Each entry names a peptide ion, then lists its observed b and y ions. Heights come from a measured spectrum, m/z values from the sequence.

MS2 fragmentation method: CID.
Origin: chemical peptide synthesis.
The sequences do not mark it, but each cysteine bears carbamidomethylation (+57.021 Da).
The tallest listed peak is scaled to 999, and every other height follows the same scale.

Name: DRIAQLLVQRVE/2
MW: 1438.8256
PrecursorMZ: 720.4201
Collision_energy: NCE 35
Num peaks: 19
272.135 34 b(2)
385.219 11 b(3)
403.230 23 y(3)
456.257 23 b(4)
531.289 80 y(4)
584.315 46 b(5)
597.359 459 b(10)++
630.357 103 y(5)
646.893 253 b(11)++
662.907 999 y(11)++
697.399 69 b(6)
743.441 92 y(6)
810.483 126 b(7)
856.525 92 y(7)
909.552 138 b(8)
984.584 57 y(8)
1037.610 57 b(9)
1055.621 126 y(9)
1168.705 115 y(10)

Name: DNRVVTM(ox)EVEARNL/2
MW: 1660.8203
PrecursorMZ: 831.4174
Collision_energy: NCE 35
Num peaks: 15
386.178 10 b(3)
473.283 130 y(4)
584.315 20 b(5)
602.326 10 y(5)
685.363 50 b(6)
701.394 50 y(6)
708.849 40 b(12)++
716.882 70 y(12)++
765.870 80 b(13)++
773.904 999 y(13)++
961.441 20 b(8)
1060.509 20 b(9)
1078.520 20 y(9)
1189.552 80 b(10)
1276.657 10 y(11)

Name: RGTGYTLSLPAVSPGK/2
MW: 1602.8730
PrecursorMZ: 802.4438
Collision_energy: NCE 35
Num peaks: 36
301.187 320 y(3)
372.199 10 b(4)
384.734 10 y(8)++
388.219 300 y(4)
428.250 10 y(9)++
475.259 20 b(9)++
484.792 30 y(10)++
487.287 40 y(5)
523.785 30 b(10)++
535.262 40 b(5)
558.325 40 y(6)
559.304 20 b(11)++
608.838 30 b(12)++
636.310 40 b(6)
645.359 20 y(13)++
652.354 60 b(13)++
655.377 430 y(7)
695.882 40 y(14)++
700.880 40 b(14)++
724.393 40 y(15)++
729.391 100 b(15)++
749.394 210 b(7)
768.461 100 y(8)
836.426 90 b(8)
855.493 70 y(9)
949.510 679 b(9)
968.578 50 y(10)
1046.563 30 b(10)
1069.625 40 y(11)
1117.600 170 b(11)
1216.668 659 b(12)
1232.688 20 y(12)
1303.700 999 b(13)
1400.753 10 b(14)
1447.779 40 y(15)
1457.775 70 b(15)

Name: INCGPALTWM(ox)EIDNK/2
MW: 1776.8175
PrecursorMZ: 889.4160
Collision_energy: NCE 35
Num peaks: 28
261.156 40 y(2)
376.183 140 y(3)
388.165 60 b(3)
445.186 30 b(4)
489.267 70 y(4)
583.282 20 y(9)++
613.276 70 b(6)
618.309 200 y(5)
667.326 60 y(11)++
695.837 40 y(12)++
726.360 140 b(7)
765.345 210 y(6)
775.853 999 y(13)++
827.408 80 b(8)
832.874 250 y(14)++
951.424 340 y(7)
1013.487 40 b(9)
1052.472 949 y(8)
1160.523 50 b(10)
1165.556 240 y(9)
1236.593 30 y(10)
1289.565 60 b(11)
1333.646 290 y(11)
1390.667 340 y(12)
1402.649 140 b(12)
1517.676 140 b(13)
1550.698 50 y(13)
1631.719 30 b(14)

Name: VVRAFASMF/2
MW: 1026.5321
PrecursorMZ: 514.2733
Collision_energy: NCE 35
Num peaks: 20
166.086 210 y(1)
199.144 100 b(2)
213.645 10 b(4)++
297.127 180 y(2)
322.698 20 b(6)++
355.245 140 b(3)
366.214 20 b(7)++
384.159 110 y(3)
415.205 120 y(7)++
426.282 50 b(4)
431.734 549 b(8)++
455.196 100 y(4)
464.739 20 y(8)++
573.351 170 b(5)
602.264 30 y(5)
644.388 370 b(6)
673.301 80 y(6)
731.420 390 b(7)
829.403 110 y(7)
862.460 999 b(8)

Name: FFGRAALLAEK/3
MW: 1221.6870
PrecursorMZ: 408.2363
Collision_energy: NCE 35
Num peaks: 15
230.642 10 y(4)++
276.155 10 y(2)
287.184 10 y(5)++
290.156 10 b(5)++
295.144 90 b(2)
325.674 30 b(6)++
347.193 60 y(3)
382.216 50 b(7)++
438.758 20 b(8)++
460.277 80 y(4)
464.782 999 y(9)++
538.798 380 b(10)++
573.361 30 y(5)
650.341 20 b(6)
763.425 20 b(7)

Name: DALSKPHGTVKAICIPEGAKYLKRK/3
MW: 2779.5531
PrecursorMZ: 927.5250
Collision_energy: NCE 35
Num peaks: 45
300.155 20 b(3)
387.187 40 b(4)
544.393 10 y(4)
567.817 10 b(11)++
595.356 50 y(10)++
603.336 20 b(12)++
651.898 20 y(11)++
659.878 20 b(13)++
707.456 40 y(5)
731.914 30 y(12)++
739.893 50 b(14)++
749.394 20 b(7)
788.456 20 y(13)++
796.435 150 b(15)++
806.416 10 b(8)
823.974 30 y(14)++
835.551 40 y(6)
844.961 30 b(16)++
888.022 40 y(15)++
906.588 30 y(7)
907.463 20 b(9)
909.483 100 b(17)++
937.556 10 y(16)++
963.610 60 y(8)
973.512 20 b(19)++
988.080 10 y(17)++
1006.532 30 b(10)
1016.590 80 y(18)++
1037.559 20 b(20)++
1085.120 20 y(19)++
1092.652 20 y(9)
1133.646 999 y(20)++
1134.627 180 b(11)
1175.633 10 b(22)++
1189.705 360 y(10)
1197.694 40 y(21)++
1205.664 20 b(12)
1239.681 20 b(23)++
1241.210 40 y(22)++
1302.789 40 y(11)
1318.748 20 b(13)
1462.820 40 y(12)
1575.904 10 y(13)
1591.862 20 b(15)
1646.941 10 y(14)

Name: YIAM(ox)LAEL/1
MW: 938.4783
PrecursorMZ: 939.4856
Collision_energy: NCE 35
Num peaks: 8
332.182 40 y(3)
445.266 20 y(4)
495.227 90 b(4)
592.301 50 y(5)
608.311 150 b(5)
663.338 110 y(6)
679.348 470 b(6)
808.391 999 b(7)

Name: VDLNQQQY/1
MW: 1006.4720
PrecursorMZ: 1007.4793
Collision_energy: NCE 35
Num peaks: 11
310.140 10 y(2)
328.187 10 b(3)
438.198 110 y(3)
442.230 30 b(4)
566.257 100 y(4)
570.288 230 b(5)
680.300 220 y(5)
698.347 529 b(6)
793.384 170 y(6)
826.405 999 b(7)
908.411 20 y(7)

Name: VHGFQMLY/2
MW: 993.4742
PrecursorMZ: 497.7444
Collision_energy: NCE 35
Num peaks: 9
182.081 447 y(1)
295.165 119 y(2)
350.665 45 b(6)++
407.207 716 b(7)++
426.206 45 y(3)
569.283 60 b(5)
700.324 268 b(6)
701.333 89 y(5)
813.408 999 b(7)

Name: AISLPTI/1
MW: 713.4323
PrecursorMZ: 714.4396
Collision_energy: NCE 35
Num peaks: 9
233.150 40 y(2)
272.160 20 b(3)
330.202 999 y(3)
385.245 60 b(4)
443.286 70 y(4)
482.297 30 b(5)
530.318 90 y(5)
583.345 140 b(6)
643.403 60 y(6)